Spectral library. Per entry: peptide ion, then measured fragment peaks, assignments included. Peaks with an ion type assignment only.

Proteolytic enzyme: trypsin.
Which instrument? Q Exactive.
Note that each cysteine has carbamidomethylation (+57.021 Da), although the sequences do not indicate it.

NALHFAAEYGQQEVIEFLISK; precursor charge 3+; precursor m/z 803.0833
BEGIN PEAKS
m/z: 186.087 RelativeIntensity: 64 label: b2
m/z: 234.145 RelativeIntensity: 76 label: y2
m/z: 347.229 RelativeIntensity: 35 label: y3
m/z: 436.230 RelativeIntensity: 26 label: b4
m/z: 583.298 RelativeIntensity: 35 label: b5
m/z: 607.381 RelativeIntensity: 37 label: y5
m/z: 654.337 RelativeIntensity: 18 label: b6
m/z: 725.374 RelativeIntensity: 31 label: b7
m/z: 736.425 RelativeIntensity: 24 label: y6
m/z: 849.508 RelativeIntensity: 31 label: y7
m/z: 854.414 RelativeIntensity: 100 label: b8
m/z: 948.582 RelativeIntensity: 27 label: y8
m/z: 1017.480 RelativeIntensity: 29 label: b9
m/z: 1077.625 RelativeIntensity: 26 label: y9
END PEAKS
Confidence in the match: firm, 99%